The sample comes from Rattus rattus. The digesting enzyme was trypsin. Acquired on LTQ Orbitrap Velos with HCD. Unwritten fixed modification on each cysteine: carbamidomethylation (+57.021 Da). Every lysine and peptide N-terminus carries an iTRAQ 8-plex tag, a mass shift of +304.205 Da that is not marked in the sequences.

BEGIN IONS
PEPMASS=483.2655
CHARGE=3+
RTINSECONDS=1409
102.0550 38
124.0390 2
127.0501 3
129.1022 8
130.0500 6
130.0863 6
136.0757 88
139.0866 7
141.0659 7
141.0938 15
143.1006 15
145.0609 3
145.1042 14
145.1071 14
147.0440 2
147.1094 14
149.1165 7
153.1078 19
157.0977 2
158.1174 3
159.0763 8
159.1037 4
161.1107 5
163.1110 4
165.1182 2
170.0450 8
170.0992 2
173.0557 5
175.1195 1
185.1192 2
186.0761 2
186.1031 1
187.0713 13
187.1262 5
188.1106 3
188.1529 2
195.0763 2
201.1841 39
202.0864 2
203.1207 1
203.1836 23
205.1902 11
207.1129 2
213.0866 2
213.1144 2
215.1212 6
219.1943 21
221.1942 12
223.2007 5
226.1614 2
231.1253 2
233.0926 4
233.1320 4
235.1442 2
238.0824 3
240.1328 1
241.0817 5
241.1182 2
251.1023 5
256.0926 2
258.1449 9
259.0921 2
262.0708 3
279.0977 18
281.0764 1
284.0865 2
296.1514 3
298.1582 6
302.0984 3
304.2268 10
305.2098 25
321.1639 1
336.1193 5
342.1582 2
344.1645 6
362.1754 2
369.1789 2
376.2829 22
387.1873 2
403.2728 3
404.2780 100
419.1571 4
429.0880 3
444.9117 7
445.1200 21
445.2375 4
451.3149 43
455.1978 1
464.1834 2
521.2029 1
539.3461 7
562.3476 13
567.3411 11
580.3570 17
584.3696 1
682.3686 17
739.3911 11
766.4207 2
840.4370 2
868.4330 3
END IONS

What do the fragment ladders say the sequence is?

In neutral form, the 3+ precursor at m/z 483.2655 has a mass of 1446.775 Da.

y series, reading in from the C-terminus, initial value water plus a proton (19.018):
y1 451.3149: +432.2971 = K(+304.21)
y2 580.3570: +129.0421 = E
y ion 766.4207: +186.0637 = possibly W, or A + D, or E + G
Between the last y ion and the whole peptide (MH+): 681.36 = an unresolved gap

The b series goes from the N-terminus, and its starting value is a proton (1.007):
b1 404.2780: +403.2707 = V with the terminal +304.21
b2 567.3411: +163.0631 = Y
b3 682.3686: +115.0275 = D
b4 739.3911: +57.0225 = G
b5 868.4330: +129.0419 = E
Remaining mass between the last b ion and MH+ - H2O: 561.34 = possibly E + K(+304.21)

The peptide in the match is VYDGEEK, at 1446.782 Da by calculation.

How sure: 0.99
Fragment assignments:
102.0550	E immonium
136.0757	Y immonium
226.1614	y(1)++
284.0865	internal-DGE-H2O
302.0984	internal-DGE
305.2098	cleaved tag
336.1193	internal-YDG
376.2829	a(1)
404.2780	b(1)
451.3149	y(1)
539.3461	a(2)
562.3476	y(2)-H2O
567.3411	b(2)
580.3570	y(2)
682.3686	b(3)
739.3911	b(4)
766.4207	y(4)
840.4370	a(5)
868.4330	b(5)